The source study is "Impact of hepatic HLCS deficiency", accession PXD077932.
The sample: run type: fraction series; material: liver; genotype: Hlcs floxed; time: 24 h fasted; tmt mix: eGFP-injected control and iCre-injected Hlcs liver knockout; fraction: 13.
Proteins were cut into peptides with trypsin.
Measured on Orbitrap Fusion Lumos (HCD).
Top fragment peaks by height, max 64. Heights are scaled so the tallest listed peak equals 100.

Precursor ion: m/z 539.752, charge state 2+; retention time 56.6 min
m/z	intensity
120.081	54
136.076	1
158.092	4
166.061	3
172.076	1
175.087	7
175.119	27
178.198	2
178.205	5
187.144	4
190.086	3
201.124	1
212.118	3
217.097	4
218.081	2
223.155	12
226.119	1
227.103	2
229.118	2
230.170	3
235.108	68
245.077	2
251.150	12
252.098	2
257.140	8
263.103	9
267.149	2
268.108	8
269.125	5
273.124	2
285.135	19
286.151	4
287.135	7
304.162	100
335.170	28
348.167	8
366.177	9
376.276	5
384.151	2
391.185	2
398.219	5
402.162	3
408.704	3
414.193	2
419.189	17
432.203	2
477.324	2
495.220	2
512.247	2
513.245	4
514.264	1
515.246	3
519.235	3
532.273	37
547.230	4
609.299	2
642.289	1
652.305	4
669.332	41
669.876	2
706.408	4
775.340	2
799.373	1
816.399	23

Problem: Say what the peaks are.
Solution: y1 175.119 | y2 304.162 | y3 419.189 | y4 532.273 | y5 669.332 | y5++ 335.170 | y6 816.399 | y6++ 408.704 | b2 263.103 | b4 547.230 | b6 775.340 | y1-NH3 158.092 | y2-H2O 286.151 | y2-NH3 287.135 | y3-NH3 402.162 | y4-H2O 514.264 | y4-NH3 515.246 | y5-NH3 652.305 | y6-NH3 799.373 | a2 235.108 | a4 519.235 | LD-CO internal 201.124 | HL-CO internal 223.155 | LD internal 229.118 | DE internal 245.077 | HL internal 251.150 | FH-CO internal 257.140 | FH internal 285.135 | HLD internal 366.177 | FHL internal 398.219 | FFH internal 432.203 | HLDE internal 495.220 | FHLD internal 513.245 | immonium F 120.081

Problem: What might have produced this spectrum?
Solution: DFFHLDER (near certain)